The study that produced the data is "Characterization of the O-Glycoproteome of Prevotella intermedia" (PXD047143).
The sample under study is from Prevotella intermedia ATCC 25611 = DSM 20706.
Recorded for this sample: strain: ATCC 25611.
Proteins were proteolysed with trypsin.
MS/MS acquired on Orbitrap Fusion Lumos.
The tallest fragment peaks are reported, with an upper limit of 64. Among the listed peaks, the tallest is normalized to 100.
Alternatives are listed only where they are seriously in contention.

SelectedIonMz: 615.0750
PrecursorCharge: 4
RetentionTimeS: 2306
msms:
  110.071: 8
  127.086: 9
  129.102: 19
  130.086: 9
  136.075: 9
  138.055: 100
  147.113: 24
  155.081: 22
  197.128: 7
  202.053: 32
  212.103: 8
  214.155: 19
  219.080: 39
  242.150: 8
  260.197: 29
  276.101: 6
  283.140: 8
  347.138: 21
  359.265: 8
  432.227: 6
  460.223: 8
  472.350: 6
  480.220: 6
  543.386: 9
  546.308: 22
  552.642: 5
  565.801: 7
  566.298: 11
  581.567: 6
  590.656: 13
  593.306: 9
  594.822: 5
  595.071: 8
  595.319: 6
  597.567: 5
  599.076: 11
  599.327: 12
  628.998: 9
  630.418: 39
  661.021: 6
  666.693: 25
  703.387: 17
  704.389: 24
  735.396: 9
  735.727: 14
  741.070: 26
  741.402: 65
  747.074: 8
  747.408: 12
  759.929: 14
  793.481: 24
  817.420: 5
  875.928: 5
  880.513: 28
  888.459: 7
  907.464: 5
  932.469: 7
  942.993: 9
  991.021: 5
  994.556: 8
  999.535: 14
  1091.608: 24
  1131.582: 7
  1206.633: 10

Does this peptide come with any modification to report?
Yes, as follows: oxidation on M2.

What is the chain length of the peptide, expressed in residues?
Peptide length = 22 residues.

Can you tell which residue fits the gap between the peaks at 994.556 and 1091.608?
The residue mass of proline (P) is 97.053, which matches the gap of 97.052.

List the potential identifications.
{"AM[Oxidation]QIIDNHLAKDPNSYSALVLK": "firm"}

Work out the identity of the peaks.
110.071 = H immonium, 129.102 = y1-H2O, 130.086 = y1-NH3, 136.075 = Y immonium, 147.113 = y1, 155.081 = b2-CH4SO, 212.103 = int. PN, 214.155 = int. QI-CO, 219.080 = b2, 242.150 = int. QI, 260.197 = y2, 276.101 = int. M[Oxidation]Q, 283.140 = b3-CH4SO, 347.138 = b3, 359.265 = y3, 432.227 = a4, 460.223 = b4, 472.350 = y4, 480.220 = int. IDNH, 543.386 = y5, 546.308 = y10^2, 552.642 = y15^3, 590.656 = y16^3, 594.822 = y11-H2O^2, 595.319 = y11-H2O^2 iso1, 599.076 = prec-CH4SO^4, 599.327 = prec-CH4SO^4 iso1, 628.998 = y17^3, 630.418 = y6, 666.693 = y18^3, 703.387 = y13^2, 704.389 = y19^3, 747.074 = y20^3, 747.408 = y20^3 iso1, 759.929 = y14^2, 793.481 = y7, 880.513 = y8, 942.993 = y17^2, 991.021 = y18-NH3^2, 994.556 = y9, 999.535 = y18^2, 1091.608 = y10, 1206.633 = y11

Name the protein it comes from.
TPR domain protein (CUB97_02315, A0A0S3UIL2), residues 276 to 297 (other genes whose proteins hold it: 10).

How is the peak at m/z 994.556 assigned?
The m/z 994.556 peak is y9, meaning the last 9 residues (NSYSALVLK), charge 1+.

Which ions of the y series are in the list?
y1, y2, y3, y4, y5, y6, y7, y8, y9, y10, y11, y13, y14, y15, y16, y17, y18, y19 and y20.

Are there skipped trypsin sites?
1 altogether: after K11.